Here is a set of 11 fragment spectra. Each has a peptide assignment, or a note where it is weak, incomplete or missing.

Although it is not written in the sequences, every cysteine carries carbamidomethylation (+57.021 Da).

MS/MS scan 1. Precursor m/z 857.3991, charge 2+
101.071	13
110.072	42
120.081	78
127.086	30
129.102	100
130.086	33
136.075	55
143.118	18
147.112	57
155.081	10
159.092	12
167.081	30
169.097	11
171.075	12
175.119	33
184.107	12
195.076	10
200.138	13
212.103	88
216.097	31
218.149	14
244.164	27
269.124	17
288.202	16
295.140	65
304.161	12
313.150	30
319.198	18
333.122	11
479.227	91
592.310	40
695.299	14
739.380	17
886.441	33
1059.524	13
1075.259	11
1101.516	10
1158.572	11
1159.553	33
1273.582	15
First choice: AGPNTN[Deamidated]GSQFFICTAK
Reliability: leaning
Lower-ranked matches: AGPNTNGSQ[Deamidated]FFICTAK (doubtful)
Measured neutral mass: 1712.784 Da
Fragment ions, taking the likeliest candidate: 147.112 [y1]; 218.149 [y2]; 319.198 [y3]; 479.227 [y4]; 592.310 [y5]; 739.380 [y6]; 886.441 [y7]; 1158.572 [y10]; 1273.582 [y11]; 129.102 [y1-H2O]; 130.086 [y1-NH3]; 200.138 [y2-H2O]; 101.071 [a2]; 269.124 [internal-GPN]; 295.140 [internal-PNT-H2O]; 313.150 [internal-PNT]; 333.122 [internal-CTA]; 120.081 [imm(F)]

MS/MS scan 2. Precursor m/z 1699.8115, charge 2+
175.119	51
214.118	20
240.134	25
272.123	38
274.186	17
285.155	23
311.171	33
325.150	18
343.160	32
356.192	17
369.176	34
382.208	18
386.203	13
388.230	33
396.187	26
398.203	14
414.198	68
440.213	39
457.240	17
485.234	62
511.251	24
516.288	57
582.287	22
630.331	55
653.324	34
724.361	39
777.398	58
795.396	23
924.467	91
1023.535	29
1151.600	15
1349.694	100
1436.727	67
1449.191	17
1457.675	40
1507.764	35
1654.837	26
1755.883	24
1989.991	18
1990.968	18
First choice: AEAAAAPAAASGPNQMSFTFASPTQVFFNGANVR
Reliability: confident
Mods: none
Measured neutral mass: 3397.608 Da
Fragment ions: 175.119 [y1]; 274.186 [y2]; 388.230 [y3]; 516.288 [y5]; 630.331 [y6]; 777.398 [y7]; 924.467 [y8]; 1023.535 [y9]; 1151.600 [y10]; 1349.694 [y12]; 1436.727 [y13]; 1507.764 [y14]; 1654.837 [y15]; 1755.883 [y16]; 1989.991 [y18]; 272.123 [b3]; 343.160 [b4]; 414.198 [b5]; 485.234 [b6]; 582.287 [b7]; 653.324 [b8]; 724.361 [b9]; 795.396 [b10]; 1449.191 [y28-NH3++]; 325.150 [b4-H2O]; 396.187 [b5-H2O]; 386.203 [a5]; 457.240 [a6]; 214.118 [internal-NV]; 240.134 [internal-AAP]; 285.155 [internal-ANV]; 311.171 [internal-AAAP]; 398.203 [internal-PAAAS]

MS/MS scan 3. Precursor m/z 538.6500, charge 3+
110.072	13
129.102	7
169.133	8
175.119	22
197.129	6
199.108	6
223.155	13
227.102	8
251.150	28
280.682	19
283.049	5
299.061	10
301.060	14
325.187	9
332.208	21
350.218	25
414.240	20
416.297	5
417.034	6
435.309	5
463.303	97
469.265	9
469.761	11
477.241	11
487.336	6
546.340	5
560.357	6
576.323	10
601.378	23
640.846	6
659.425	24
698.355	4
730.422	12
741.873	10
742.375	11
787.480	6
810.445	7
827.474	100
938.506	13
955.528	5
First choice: HLVLPVQPENALKR
Reliability: fairly confident
Mods: none
Measured neutral mass: 1612.928 Da
Fragment ions: 175.119 [y1]; 416.297 [y3]; 487.336 [y4]; 601.378 [y5]; 730.422 [y6]; 827.474 [y7]; 414.240 [y7++]; 955.528 [y8]; 251.150 [b2]; 350.218 [b3]; 463.303 [b4]; 560.357 [b5]; 280.682 [b5++]; 659.425 [b6]; 787.480 [b7]; 810.445 [y7-NH3]; 938.506 [y8-NH3]; 469.265 [y8-H2O++]; 469.761 [y8-NH3++]; 332.208 [b3-H2O]; 223.155 [a2]; 435.309 [a4]; 169.133 [internal-PV-CO]; 197.129 [internal-PV]; 199.108 [internal-PE-CO]; 227.102 [internal-PE]; 325.187 [internal-PVQ]; 110.072 [imm(H)]

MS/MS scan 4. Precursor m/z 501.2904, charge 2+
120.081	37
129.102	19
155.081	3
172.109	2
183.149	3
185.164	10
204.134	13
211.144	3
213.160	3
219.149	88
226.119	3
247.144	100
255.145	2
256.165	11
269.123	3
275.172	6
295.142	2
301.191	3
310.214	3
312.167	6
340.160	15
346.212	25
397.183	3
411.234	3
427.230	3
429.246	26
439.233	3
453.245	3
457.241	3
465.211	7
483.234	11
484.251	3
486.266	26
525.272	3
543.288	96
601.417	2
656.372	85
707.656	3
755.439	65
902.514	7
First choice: VFVLGGPGAGK
Reliability: confident
Mods: none
Measured neutral mass: 1000.566 Da
Fragment ions: 204.134 [y2]; 275.172 [y3]; 429.246 [y5]; 486.266 [y6]; 543.288 [y7]; 656.372 [y8]; 755.439 [y9]; 902.514 [y10]; 247.144 [b2]; 346.212 [b3]; 129.102 [y1-H2O]; 219.149 [a2]; 155.081 [internal-GP]; 185.164 [internal-VL-CO]; 213.160 [internal-VL]; 226.119 [internal-PGA]; 269.123 [internal-GGPG]; 120.081 [imm(F)]

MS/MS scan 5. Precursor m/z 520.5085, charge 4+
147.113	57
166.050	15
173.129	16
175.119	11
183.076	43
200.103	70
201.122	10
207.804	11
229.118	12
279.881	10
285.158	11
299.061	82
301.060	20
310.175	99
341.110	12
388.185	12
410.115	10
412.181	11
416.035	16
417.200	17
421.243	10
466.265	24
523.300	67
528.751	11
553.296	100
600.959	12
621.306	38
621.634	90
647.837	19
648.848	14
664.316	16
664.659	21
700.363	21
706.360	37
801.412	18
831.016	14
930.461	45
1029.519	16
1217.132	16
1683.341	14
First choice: AQQN[Deamidated]NVEHKVETFSGVYK
Reliability: tentative
Lower-ranked matches: AQQNN[Deamidated]VEHKVETFSGVYK (doubtful); AQQ[Deamidated]NNVEHKVETFSGVYK (doubtful)
Measured neutral mass: 2078.005 Da
Fragment ions, taking the likeliest candidate: 147.113 [y1]; 310.175 [y2]; 466.265 [y4]; 553.296 [y5]; 700.363 [y6]; 801.412 [y7]; 930.461 [y8]; 1029.519 [y9]; 647.837 [y11++]; 200.103 [b2]; 183.076 [b2-NH3]; 201.122 [internal-VE-CO]; 229.118 [internal-VE]

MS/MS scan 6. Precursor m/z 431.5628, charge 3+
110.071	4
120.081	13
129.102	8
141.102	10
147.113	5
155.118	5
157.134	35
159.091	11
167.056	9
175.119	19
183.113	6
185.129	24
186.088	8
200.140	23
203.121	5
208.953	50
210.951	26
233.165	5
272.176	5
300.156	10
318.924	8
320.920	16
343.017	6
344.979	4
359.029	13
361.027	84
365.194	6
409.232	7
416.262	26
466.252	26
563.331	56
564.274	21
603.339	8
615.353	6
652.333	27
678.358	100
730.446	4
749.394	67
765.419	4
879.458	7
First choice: [Carbamyl]-VCKIADFGLAR
Reliability: fairly confident
Lower-ranked matches: NLGQNLWGPHR selected as M+1 (doubtful)
Mods: carbamylation on the N-terminus
Measured neutral mass: 1291.667 Da
Fragment ions, taking the likeliest candidate: 175.119 [y1]; 416.262 [y4]; 563.331 [y5]; 678.358 [y6]; 749.394 [y7]; 300.156 [internal-IAD]; 120.081 [imm(F)]

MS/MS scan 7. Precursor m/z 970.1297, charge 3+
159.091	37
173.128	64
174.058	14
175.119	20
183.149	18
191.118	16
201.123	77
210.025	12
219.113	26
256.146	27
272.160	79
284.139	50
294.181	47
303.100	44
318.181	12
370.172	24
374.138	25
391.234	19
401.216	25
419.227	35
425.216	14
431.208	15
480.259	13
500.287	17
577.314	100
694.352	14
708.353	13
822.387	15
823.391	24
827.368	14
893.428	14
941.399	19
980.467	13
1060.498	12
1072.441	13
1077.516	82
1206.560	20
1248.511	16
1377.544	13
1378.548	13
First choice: TVAFVPISGWNGDNMLEPSANMPWFK
Reliability: fairly confident
Mods: none
Measured neutral mass: 2907.367 Da
Fragment ions: 294.181 [y2]; 480.259 [y3]; 577.314 [y4]; 708.353 [y5]; 893.428 [y7]; 980.467 [y8]; 1077.516 [y9]; 1206.560 [y10]; 201.123 [b2]; 272.160 [b3]; 419.227 [b4]; 1060.498 [y9-NH3]; 401.216 [b4-H2O]; 500.287 [b5-H2O]; 173.128 [a2]; 391.234 [a4]; 191.118 [internal-AF-CO]; 219.113 [internal-AF]; 256.146 [internal-PW-CO]; 284.139 [internal-PW]; 318.181 [internal-VAF]; 370.172 [internal-PSAN]; 431.208 [internal-PWF]; 159.091 [imm(W)]

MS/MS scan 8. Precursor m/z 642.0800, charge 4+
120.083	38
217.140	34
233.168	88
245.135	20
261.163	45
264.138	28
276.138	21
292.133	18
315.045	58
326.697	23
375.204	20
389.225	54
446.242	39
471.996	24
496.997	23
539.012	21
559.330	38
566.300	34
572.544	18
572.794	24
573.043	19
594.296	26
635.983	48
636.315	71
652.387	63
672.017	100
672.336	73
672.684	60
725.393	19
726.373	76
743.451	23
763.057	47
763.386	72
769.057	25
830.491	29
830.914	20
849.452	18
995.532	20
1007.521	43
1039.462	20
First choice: LFQYPVRPASM[Oxidation]TYDDIPHLSAK
Reliability: tentative
Measured neutral mass: 2564.291 Da
Fragment ions: 652.387 [y6]; 326.697 [y6++]; 995.532 [y9]; 1007.521 [y18++]; 672.017 [y18+++]; 726.373 [y19+++]; 769.057 [y20+++]; 261.163 [b2]; 389.225 [b3]; 233.168 [a2]; 120.083 [imm(F)]

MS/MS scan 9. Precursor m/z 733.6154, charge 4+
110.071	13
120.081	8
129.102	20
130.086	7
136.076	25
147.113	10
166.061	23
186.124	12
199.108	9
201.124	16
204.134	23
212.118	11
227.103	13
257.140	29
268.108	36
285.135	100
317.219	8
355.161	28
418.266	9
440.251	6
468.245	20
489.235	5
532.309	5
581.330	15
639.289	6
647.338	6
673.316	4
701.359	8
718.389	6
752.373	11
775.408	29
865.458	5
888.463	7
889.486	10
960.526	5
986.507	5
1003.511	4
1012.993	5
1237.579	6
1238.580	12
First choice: FHPEQLITGKEDAAN[Deamidated]NYARGHYTIGK
Reliability: tentative
Lower-ranked matches: FHPEQLITGKEDAANN[Deamidated]YARGHYTIGK (doubtful)
Measured neutral mass: 2930.432 Da
Fragment ions, taking the likeliest candidate: 147.113 [y1]; 204.134 [y2]; 317.219 [y3]; 418.266 [y4]; 581.330 [y5]; 718.389 [y6]; 775.408 [y7]; 285.135 [b2]; 639.289 [b5]; 752.373 [b6]; 865.458 [b7]; 129.102 [y1-H2O]; 130.086 [y1-NH3]; 186.124 [y2-H2O]; 201.124 [y4-NH3++]; 701.359 [y6-NH3]; 257.140 [a2]; 199.108 [internal-PE-CO]; 227.103 [internal-PE]; 355.161 [internal-PEQ]; 468.245 [internal-PEQL]; 110.071 [imm(H)]; 120.081 [imm(F)]; 136.076 [imm(Y)]

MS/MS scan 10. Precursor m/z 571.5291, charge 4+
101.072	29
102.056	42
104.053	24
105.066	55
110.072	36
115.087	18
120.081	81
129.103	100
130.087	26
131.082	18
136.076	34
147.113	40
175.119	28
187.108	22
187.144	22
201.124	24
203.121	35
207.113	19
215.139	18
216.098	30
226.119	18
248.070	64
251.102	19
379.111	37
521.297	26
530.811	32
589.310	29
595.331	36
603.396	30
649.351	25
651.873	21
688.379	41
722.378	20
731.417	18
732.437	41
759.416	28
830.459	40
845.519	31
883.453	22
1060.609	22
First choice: SCMVEESGTLESQLEATKRK
Reliability: fairly confident
Mods: only the fixed ones
Measured neutral mass: 2282.087 Da
Fragment ions: 147.113 [y1]; 603.396 [y5]; 732.437 [y6]; 845.519 [y7]; 1060.609 [y9]; 530.811 [y9++]; 595.331 [y10++]; 651.873 [y11++]; 248.070 [b2]; 379.111 [b3]; 129.103 [y1-H2O]; 130.087 [y1-NH3]; 101.072 [imm(Q)]; 102.056 [imm(E)]; 104.053 [imm(M)]

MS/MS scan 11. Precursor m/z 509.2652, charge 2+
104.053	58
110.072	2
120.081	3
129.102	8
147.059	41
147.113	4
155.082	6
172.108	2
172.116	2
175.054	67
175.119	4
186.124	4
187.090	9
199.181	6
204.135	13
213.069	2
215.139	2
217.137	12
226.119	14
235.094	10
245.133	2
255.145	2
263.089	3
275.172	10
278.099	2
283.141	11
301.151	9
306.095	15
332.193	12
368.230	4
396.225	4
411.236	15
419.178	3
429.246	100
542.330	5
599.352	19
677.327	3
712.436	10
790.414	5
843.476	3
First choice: [Carbamyl]-MMIGLPGAGK
Reliability: confident
Mods: carbamylation on the N-terminus
Measured neutral mass: 1016.516 Da
Fragment ions: 147.113 [y1]; 204.135 [y2]; 275.172 [y3]; 332.193 [y4]; 429.246 [y5]; 542.330 [y6]; 599.352 [y7]; 712.436 [y8]; 843.476 [y9]; 175.054 [b1]; 306.095 [b2]; 419.178 [b3]; 129.102 [y1-H2O]; 186.124 [y2-H2O]; 147.059 [a1]; 278.099 [a2]; 155.082 [internal-PG]; 217.137 [internal-MI-CO]; 226.119 [internal-PGA]; 245.133 [internal-MI]; 283.141 [internal-PGAG]; 104.053 [imm(M)]

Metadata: The biological source of the sample is Homo sapiens. These are HCD spectra.